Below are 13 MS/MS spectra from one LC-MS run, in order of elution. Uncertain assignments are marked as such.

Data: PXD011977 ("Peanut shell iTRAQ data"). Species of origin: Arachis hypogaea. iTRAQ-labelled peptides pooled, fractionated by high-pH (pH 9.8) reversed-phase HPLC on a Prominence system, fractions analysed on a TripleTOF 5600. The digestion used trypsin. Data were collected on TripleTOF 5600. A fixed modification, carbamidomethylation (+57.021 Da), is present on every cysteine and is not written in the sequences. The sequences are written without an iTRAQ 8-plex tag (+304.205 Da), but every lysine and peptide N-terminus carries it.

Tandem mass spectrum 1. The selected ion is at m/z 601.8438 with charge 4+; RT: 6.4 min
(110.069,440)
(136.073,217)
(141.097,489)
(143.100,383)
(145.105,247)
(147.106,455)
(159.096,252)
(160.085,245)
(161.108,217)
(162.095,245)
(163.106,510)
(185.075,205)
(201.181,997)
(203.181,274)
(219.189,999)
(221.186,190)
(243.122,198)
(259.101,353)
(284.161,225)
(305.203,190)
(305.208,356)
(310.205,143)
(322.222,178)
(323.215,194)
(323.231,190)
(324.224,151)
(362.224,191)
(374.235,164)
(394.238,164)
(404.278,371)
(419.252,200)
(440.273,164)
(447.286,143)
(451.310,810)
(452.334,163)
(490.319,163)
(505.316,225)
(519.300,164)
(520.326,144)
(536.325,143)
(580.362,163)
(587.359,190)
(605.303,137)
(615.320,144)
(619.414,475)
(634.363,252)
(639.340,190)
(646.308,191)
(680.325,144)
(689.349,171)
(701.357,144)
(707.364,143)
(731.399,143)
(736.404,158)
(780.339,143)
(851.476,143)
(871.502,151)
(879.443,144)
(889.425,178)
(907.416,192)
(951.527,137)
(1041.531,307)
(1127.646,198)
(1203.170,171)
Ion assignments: none made
Ranking: unidentified

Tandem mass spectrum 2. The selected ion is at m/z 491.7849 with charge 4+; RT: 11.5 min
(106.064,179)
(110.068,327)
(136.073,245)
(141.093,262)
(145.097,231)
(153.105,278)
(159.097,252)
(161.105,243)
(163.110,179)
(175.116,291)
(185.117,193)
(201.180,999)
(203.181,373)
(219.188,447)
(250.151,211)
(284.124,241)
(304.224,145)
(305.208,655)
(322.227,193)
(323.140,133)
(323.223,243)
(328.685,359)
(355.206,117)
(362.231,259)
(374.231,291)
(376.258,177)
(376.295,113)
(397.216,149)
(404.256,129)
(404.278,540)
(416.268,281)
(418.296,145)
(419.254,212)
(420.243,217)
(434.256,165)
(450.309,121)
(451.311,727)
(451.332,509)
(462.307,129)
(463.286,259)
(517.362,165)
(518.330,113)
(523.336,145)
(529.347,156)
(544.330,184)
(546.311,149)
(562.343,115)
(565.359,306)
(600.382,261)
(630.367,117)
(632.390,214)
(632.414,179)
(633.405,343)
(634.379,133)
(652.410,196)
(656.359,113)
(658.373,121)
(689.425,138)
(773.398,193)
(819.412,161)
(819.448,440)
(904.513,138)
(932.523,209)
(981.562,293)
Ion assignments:
451.311 → y1
305.208 → intact tag
404.278 → b1
328.685 → b3++
110.068 → immonium H
136.073 → immonium Y
932.523 → b5
819.412 → b4
523.336 → b2-H2O
904.513 → a5
562.343 → y2-H2O
656.359 → b3
Ranking:
1) VHDYIIPNQEK: possible

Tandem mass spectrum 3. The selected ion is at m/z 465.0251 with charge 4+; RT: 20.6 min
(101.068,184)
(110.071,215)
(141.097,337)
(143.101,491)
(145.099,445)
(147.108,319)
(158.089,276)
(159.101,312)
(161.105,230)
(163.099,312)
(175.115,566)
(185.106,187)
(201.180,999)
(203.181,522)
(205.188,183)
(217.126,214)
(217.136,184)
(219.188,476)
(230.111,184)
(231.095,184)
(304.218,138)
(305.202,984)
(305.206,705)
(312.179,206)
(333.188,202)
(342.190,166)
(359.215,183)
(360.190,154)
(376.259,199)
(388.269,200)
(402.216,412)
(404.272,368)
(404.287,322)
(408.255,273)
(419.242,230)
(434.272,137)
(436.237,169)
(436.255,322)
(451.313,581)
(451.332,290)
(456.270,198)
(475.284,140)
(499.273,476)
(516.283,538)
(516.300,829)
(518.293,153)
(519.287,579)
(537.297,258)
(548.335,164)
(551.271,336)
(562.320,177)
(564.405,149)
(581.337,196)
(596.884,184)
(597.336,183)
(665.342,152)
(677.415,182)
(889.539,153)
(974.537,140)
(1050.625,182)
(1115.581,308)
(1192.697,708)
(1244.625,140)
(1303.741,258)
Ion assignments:
516.300 → y4
1192.697 → y7
519.287 → b2-H2O
499.273 → y4-NH3
402.216 → y3-NH3
436.255 → b1
158.089 → y1-NH3
408.255 → a1
537.297 → b2
1303.741 → y8-NH3
419.242 → y3
548.335 → y6++
Ranking:
1) MTQPFKPPFR: probable
Error: +6.5 ppm | Intensity explained: 24%

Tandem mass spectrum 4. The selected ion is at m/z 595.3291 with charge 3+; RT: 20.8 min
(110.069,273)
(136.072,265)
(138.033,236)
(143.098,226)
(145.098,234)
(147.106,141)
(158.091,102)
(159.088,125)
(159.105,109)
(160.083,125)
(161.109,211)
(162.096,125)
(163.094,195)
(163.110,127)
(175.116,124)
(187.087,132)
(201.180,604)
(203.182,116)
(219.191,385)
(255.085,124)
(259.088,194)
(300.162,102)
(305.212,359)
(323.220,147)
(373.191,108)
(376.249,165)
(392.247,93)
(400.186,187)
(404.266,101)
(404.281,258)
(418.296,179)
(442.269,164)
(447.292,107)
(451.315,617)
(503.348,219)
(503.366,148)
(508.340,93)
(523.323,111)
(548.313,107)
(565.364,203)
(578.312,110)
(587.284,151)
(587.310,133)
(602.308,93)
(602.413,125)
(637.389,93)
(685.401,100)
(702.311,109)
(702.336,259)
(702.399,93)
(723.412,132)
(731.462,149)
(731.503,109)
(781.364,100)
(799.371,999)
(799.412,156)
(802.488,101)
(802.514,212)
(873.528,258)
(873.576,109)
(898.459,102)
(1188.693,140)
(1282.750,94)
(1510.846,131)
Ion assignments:
305.212 → intact tag
404.281 → b1
873.528 → b6
503.348 → b2
587.284 → y6
731.462 → b4
602.413 → b3
175.116 → y1
158.091 → y1-NH3
802.488 → b5
781.364 → y8-NH3
Ranking:
1) VVVEAALPNGNSGPR: probable
Error: -13.5 ppm | Intensity explained: 17%

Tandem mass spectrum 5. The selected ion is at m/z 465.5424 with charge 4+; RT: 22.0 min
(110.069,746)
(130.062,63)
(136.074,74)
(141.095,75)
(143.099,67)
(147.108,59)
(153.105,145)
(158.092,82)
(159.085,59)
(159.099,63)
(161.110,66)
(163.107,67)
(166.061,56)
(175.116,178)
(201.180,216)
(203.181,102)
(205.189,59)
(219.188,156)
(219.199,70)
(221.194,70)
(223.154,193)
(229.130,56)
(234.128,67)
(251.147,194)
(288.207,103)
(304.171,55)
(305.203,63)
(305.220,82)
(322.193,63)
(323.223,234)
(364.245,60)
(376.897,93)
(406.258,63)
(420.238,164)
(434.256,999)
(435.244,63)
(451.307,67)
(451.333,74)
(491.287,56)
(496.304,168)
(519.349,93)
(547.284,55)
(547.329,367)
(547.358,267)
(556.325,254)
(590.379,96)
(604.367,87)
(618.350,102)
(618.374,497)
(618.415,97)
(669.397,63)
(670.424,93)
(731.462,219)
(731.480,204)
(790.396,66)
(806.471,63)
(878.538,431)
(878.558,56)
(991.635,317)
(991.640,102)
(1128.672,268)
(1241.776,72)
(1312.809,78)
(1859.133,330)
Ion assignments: none made
Ranking: no reliable match

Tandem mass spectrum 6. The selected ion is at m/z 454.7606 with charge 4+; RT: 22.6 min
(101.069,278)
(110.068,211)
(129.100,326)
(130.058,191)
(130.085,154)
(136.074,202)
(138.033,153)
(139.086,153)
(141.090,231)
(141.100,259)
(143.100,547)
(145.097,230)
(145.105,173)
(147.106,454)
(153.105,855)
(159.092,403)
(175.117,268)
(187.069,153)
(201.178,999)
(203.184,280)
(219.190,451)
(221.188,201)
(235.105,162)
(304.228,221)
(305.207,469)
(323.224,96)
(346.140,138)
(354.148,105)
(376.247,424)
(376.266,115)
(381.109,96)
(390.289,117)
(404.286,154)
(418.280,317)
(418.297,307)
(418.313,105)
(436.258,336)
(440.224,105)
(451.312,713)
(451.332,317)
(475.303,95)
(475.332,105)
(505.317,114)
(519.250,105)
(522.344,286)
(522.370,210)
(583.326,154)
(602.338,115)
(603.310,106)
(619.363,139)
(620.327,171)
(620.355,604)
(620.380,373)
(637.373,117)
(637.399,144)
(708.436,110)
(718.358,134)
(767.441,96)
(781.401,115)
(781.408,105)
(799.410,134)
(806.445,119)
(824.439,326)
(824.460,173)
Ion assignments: none made
Ranking: no peptide assigned

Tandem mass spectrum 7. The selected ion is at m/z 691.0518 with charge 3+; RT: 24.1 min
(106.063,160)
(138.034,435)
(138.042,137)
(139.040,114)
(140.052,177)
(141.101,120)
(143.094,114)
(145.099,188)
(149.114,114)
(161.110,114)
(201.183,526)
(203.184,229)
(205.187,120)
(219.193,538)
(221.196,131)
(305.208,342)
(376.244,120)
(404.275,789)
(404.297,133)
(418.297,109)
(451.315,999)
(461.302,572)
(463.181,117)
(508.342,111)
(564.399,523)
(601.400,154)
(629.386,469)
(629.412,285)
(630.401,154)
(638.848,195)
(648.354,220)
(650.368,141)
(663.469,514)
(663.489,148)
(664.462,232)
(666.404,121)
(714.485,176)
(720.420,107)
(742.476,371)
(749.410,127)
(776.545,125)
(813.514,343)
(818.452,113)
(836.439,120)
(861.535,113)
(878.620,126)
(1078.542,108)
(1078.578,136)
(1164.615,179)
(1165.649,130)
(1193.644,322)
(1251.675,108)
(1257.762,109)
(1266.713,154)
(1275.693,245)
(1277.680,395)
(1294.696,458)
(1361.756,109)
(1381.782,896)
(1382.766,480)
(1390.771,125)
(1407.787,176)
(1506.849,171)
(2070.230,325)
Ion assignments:
451.315 → y1
1277.680 → b9
1164.615 → b8
749.410 → b4
666.404 → y3
836.439 → b5
Ranking:
1) EVESSLSQLQQSK: possible

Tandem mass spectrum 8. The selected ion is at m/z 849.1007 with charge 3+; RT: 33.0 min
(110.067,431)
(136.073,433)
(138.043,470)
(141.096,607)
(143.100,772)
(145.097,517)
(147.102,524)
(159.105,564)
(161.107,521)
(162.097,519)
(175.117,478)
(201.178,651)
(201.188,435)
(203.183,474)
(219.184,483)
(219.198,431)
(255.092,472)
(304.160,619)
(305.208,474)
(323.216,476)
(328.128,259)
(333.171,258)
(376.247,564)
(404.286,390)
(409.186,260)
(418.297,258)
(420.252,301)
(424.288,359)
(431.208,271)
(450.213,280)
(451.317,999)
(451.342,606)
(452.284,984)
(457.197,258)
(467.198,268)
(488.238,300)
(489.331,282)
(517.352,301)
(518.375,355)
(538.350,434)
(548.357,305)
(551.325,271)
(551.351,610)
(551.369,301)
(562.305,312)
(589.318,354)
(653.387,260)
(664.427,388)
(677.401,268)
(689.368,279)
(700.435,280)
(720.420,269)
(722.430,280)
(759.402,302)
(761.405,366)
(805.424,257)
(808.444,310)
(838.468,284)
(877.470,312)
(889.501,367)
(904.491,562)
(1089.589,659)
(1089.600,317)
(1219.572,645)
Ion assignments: none made
Ranking: unknown

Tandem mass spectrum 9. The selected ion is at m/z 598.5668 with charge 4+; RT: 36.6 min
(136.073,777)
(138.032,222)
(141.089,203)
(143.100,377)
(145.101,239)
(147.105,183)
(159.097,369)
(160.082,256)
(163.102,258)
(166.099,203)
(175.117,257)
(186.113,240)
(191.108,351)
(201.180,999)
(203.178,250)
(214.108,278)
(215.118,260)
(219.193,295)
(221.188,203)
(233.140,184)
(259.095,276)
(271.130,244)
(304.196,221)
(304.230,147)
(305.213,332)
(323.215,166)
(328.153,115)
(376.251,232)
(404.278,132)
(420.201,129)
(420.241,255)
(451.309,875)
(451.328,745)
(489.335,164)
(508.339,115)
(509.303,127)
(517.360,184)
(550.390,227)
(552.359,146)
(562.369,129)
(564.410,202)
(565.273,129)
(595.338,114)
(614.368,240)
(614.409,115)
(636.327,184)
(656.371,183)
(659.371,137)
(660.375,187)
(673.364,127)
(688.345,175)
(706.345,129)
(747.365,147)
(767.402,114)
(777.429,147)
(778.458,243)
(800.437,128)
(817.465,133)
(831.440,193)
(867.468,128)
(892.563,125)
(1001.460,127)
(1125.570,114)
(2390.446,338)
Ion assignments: none made
Ranking: not identified

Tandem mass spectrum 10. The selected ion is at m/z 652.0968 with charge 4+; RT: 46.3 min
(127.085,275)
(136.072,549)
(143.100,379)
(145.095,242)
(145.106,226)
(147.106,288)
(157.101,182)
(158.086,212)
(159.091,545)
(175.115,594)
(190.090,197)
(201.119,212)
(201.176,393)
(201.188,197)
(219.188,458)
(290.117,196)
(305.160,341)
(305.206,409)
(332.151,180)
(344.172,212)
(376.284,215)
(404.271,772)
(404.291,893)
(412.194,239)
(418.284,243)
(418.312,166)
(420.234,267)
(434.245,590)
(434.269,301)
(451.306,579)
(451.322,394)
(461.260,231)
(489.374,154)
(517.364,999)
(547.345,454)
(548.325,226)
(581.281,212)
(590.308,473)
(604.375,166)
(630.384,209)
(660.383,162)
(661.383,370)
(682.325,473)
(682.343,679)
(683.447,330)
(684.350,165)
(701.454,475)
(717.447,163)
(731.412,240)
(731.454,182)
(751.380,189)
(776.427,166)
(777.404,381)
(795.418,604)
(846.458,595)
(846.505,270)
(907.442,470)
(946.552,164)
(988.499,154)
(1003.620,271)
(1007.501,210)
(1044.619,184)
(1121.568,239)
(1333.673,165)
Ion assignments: none made
Ranking: none found

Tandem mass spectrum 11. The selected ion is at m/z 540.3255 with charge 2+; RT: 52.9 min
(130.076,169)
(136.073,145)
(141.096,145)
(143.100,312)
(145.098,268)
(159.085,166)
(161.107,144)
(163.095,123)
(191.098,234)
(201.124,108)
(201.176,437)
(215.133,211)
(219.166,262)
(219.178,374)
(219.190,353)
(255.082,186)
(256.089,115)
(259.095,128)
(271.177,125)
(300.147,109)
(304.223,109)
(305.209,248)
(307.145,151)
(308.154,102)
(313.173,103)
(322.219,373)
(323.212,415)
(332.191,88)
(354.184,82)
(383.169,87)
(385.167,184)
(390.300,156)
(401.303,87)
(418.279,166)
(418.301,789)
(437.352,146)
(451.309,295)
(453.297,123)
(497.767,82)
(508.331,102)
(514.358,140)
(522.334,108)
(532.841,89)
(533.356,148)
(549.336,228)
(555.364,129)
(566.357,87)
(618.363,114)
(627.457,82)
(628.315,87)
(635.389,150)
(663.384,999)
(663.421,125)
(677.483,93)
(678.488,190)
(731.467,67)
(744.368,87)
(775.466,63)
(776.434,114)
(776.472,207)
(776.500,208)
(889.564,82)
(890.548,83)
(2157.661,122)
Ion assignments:
663.384 → b3
418.301 → b1
549.336 → b2
776.472 → b4
390.300 → a1
635.389 → a3
889.564 → b5
Ranking:
1) IMNILTA: possible

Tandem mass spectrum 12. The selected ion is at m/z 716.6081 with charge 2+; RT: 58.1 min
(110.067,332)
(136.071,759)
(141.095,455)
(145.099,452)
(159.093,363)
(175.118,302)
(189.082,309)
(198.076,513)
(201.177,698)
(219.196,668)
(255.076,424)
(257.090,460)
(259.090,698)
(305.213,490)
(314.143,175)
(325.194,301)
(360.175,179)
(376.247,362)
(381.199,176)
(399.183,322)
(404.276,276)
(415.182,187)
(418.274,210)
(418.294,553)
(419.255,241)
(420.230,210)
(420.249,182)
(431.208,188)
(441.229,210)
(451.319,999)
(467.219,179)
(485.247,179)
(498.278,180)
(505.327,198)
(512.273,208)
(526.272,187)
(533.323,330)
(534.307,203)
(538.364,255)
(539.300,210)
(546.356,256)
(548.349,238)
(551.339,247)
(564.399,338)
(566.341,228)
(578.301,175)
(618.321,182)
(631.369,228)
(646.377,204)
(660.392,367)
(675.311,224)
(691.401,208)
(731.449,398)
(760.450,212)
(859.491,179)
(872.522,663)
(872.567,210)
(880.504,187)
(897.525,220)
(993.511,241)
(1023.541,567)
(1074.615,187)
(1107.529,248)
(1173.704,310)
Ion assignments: none made
Ranking: no confident match

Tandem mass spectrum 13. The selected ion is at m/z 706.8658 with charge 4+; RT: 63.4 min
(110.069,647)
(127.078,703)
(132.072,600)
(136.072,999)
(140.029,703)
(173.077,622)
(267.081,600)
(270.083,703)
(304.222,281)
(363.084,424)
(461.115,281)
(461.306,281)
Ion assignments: none made
Ranking: unassigned